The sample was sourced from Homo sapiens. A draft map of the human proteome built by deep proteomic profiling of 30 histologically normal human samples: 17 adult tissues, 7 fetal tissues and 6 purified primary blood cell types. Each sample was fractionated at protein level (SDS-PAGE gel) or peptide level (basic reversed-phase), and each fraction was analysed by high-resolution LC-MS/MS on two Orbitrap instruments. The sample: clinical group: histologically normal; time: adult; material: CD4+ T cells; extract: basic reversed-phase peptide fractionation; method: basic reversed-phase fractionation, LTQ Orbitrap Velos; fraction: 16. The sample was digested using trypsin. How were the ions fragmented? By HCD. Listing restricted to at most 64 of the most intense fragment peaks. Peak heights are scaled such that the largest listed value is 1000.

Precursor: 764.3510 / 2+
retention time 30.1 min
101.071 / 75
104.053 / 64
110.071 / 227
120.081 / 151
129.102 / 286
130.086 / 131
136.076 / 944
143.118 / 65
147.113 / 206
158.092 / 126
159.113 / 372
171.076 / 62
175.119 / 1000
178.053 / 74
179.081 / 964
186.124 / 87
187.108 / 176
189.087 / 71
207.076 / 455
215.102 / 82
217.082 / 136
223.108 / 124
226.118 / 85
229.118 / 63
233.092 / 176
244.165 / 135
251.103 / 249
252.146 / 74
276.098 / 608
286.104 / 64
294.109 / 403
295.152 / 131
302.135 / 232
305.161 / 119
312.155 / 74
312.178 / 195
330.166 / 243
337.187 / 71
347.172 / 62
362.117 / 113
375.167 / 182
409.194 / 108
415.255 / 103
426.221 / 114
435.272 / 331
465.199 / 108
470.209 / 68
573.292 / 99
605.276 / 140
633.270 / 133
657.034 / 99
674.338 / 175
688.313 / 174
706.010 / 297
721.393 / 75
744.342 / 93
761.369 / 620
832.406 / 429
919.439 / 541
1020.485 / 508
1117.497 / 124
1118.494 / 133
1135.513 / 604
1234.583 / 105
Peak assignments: 175.119 [y1 +R], 312.178 [y2 +H], 426.221 [y3 +N], 573.292 [y4 +F], 674.338 [y5 +T], 761.369 [y6 +S], 832.406 [y7 +A], 919.439 [y8 +S], 1020.485 [y9 +T], 1135.513 [y10 +D], 1234.583 [y11 +V], 207.076 [b1 +(+43.01)-Y], 294.109 [b2 +S], 158.092 [y1-NH3], 295.152 [y2-NH3], 409.194 [y3-NH3], 744.342 [y6-NH3], 1117.497 [y10-H2O], 1118.494 [y10-NH3], 276.098 [b2-H2O], 375.167 [b3-H2O], 179.081 [a1], 159.113 [internal SV-CO], 171.076 [internal TS-H2O], 187.108 [internal SV], 189.087 [internal TS], 215.102 [internal VD], 217.082 [internal DT], 302.135 [internal SVD], 110.071 [H immonium], 120.081 [F immonium], 136.076 [Y immonium]
ID: (+43.01)-YSVDTSASTFNHR (prob. 99%)
Modified residues: carbamylation on the N-terminus
Molecular formula: C64H94N20O24
Monoisotopic mass: 1526.6750 Da
Share of listed intensity explained: 71%
Protein: Sex comb on midleg-like protein 4 (SCML4, Q8N228)
Organism: Homo sapiens